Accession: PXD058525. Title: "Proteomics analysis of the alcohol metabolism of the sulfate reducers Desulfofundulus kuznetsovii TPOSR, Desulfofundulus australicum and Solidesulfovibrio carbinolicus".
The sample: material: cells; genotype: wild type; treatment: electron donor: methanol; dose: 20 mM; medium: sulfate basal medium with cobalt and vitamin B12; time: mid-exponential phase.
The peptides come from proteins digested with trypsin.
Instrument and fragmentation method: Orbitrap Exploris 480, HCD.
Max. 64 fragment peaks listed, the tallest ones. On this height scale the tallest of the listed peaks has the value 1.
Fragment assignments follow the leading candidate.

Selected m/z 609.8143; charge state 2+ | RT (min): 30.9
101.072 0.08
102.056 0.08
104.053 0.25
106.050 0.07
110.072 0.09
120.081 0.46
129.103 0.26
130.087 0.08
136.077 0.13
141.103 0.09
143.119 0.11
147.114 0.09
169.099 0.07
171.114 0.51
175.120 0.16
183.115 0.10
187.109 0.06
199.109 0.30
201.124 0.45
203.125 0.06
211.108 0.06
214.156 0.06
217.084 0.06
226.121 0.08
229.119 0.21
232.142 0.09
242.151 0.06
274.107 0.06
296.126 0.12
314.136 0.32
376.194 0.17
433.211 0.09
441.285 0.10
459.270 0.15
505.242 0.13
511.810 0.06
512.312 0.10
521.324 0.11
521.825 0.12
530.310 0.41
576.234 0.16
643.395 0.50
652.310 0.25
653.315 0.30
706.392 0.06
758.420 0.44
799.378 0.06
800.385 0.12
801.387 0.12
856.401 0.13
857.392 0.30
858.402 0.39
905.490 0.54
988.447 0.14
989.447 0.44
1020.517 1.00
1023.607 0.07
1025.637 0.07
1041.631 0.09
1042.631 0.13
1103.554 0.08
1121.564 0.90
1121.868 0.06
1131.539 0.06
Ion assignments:
- 120.081: F immonium
- 171.114: a2
- 175.120: y1
- 199.109: b2
- 201.124: internal DL-28
- 217.084: internal TD
- 229.119: internal DL
- 232.142: y2
- 296.126: b3-18
- 314.136: b3
- 459.270: y4
- 530.310: y5
- 576.234: b5
- 643.395: y6
- 758.420: y7
- 905.490: y8
- 1020.517: y9
- 1103.554: y10-18
- 1121.564: y10
Matches:
1. PTDFDLANIGR [very strong]
Mods: none; Formula: C53H83N15O18; Error: +8.2 ppm; Explained intensity: 55%; Protein match: tRNA(5-methylaminomethyl-2-thiouridylate) methyltransferase (C3Y92_01510, A0A4P6HGC1); Measured neutral mass: 1217.614 Da